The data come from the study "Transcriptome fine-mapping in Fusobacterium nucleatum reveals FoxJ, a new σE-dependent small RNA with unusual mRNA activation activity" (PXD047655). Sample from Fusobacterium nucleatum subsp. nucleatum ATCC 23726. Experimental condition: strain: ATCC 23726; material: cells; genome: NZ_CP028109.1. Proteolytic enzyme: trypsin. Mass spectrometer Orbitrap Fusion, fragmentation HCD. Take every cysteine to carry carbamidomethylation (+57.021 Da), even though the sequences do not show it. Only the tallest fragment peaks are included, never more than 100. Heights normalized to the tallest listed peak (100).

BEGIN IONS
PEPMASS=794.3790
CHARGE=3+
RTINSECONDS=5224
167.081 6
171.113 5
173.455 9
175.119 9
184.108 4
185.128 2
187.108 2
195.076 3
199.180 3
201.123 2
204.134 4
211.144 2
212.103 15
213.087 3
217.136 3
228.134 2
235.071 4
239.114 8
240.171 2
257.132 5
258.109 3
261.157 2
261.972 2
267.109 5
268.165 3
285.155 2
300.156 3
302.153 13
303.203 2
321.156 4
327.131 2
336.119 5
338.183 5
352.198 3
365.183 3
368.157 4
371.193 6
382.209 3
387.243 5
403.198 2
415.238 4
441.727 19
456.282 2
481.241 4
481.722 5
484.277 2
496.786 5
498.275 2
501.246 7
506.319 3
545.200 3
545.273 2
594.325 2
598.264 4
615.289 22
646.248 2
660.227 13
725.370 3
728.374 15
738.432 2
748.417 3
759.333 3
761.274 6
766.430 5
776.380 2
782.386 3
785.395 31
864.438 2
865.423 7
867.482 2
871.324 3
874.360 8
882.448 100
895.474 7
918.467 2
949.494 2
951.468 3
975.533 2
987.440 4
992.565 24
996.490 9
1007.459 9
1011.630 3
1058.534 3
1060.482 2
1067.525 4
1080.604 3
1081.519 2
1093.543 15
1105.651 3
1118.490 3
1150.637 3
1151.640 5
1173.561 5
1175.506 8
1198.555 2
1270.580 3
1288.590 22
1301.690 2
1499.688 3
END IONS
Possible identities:
1. IGMILTHEYDDPNPGINYYR (high, 99%)
Elemental formula: C107H157N27O33S
Calculated monoisotopic mass: 2380.1158 Da
Precursor error: -0.3 ppm
Share of listed intensity explained: 64%
Bond coverage: 16 of 19
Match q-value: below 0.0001
Protein match: Autotransporter domain-containing protein (HMPREF0397_1624, D5REI9)
Measured neutral mass: 2380.115 Da
Residues whose order the peaks leave open: I1-G2, L5-H7
Interpreted peaks:
mz,ion
175.119,y1
338.183,y2
501.246,y3
615.289,y4
728.374,y5
785.395,y6
882.448,y7
441.727,y7 2+
996.490,y8
1093.543,y9
171.113,b2
302.153,b3
415.238,b4
766.430,b7
895.474,b8
1058.534,b9
1173.561,b10
1288.590,b11
1499.688,b13
321.156,y2-NH3
598.264,y4-NH3
865.423,y7-NH3
748.417,b7-H2O
1270.580,b11-H2O
387.243,a4
738.432,a7
867.482,a8
184.108,internal PN-CO
212.103,internal PN
213.087,internal DP
228.134,internal IN
239.114,internal TH
267.109,internal HE
268.165,internal PGI
285.155,internal GIN
327.131,internal DPN
352.198,internal LTH
368.157,internal THE
382.209,internal NPGI
481.241,internal LTHE
545.200,internal HEYD
545.273,internal PGINY